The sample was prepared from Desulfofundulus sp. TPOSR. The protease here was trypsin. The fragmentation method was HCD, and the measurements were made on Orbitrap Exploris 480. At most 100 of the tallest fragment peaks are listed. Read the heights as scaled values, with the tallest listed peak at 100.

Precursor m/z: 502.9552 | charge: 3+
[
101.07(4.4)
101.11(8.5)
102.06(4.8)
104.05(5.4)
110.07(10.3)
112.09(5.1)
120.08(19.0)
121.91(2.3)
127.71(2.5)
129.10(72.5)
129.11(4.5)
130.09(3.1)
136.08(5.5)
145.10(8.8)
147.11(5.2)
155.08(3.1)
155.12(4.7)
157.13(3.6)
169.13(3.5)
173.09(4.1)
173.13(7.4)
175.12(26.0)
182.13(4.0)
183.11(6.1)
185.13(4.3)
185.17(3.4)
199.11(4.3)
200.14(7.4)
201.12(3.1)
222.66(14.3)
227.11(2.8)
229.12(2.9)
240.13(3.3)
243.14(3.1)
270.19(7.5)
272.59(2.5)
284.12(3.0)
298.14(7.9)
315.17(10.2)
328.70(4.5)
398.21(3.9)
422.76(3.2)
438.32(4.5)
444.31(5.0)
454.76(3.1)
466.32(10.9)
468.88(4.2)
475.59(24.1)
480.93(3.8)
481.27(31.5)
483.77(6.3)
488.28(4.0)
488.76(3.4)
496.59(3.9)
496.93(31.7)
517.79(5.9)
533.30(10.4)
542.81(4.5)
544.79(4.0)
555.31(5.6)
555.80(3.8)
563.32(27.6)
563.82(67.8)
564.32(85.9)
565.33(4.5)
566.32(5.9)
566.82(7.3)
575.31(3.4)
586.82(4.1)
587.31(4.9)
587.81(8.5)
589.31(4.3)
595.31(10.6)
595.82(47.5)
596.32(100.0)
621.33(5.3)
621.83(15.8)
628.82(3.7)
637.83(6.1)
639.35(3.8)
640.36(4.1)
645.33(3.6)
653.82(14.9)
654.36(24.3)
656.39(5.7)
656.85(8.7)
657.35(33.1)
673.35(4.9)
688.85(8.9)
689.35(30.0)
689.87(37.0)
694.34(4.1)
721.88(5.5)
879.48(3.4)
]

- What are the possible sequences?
  KALEVFYPDIRR
How sure: 99%
Other contenders: nothing close

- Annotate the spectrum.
  a(1): 101.11
immonium E: 102.06
immonium R-NH3: 112.09
immonium F: 120.08
immonium R: 129.11
immonium Y: 136.08
y(1): 175.12
b(2)-H2O: 182.13
b(2)-NH3: 183.11
b(2): 200.14
y(3)²⁺: 222.66
y(5)²⁺: 328.70
y(3): 444.31
y(7)²⁺: 483.77
y(8)²⁺: 533.30
y(9)-NH3²⁺: 589.31
y(10)²⁺: 654.36
y(5): 656.39
y(11)²⁺: 689.87

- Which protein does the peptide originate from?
  Citramalate synthase (SAMN02745219_01096, A0A1M6E4K7, Desulfofundulus thermosubterraneus), residues 446 to 457.

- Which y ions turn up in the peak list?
  y1, y3, y5, y7, y8, y10 and y11.

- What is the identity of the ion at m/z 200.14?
  That's b(2) at m/z 200.14, in other words the first 2 residues (KA), charge 1+.